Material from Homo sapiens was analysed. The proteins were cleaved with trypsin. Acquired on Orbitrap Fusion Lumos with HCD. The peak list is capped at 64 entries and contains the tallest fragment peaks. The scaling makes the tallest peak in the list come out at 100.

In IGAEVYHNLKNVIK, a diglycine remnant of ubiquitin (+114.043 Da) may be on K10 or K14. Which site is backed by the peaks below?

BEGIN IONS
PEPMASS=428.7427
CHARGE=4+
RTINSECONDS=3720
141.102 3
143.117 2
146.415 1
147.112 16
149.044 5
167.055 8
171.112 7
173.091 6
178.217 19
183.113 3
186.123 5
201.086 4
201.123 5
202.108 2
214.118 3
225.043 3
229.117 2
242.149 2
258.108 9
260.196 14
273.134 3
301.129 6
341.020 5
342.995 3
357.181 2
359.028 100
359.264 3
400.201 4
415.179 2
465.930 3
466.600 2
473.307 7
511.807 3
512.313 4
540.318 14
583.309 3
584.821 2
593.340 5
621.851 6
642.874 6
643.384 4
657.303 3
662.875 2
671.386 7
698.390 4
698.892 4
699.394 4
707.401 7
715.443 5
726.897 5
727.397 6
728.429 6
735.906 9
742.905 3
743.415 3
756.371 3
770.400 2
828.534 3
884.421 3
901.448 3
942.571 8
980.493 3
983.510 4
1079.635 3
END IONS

Fits K10, not K14: y(1) at 147.112, y(2) at 260.196 and y(3) at 359.264. The modified residue is K10: IGAEVYHNLK[GG]NVIK.

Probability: 99%
Fragment annotation: 147.112 y(1) +K; 260.196 y(2) +I; 359.264 y(3) +V; 473.307 y(4) +N; 715.443 y(5) +K[GG]; 828.534 y(6) +L; 942.571 y(7) +N; 1079.635 y(8) +H; 540.318 y(8)^2; 621.851 y(9)^2 +Y; 671.386 y(10)^2 +V; 735.906 y(11)^2 +E; 171.112 b(2) +IG; 242.149 b(3) +A; 884.421 b(8); 662.875 y(10)-NH3^2; 727.397 y(11)-NH3^2; 143.117 a(2); 258.108 int. GAE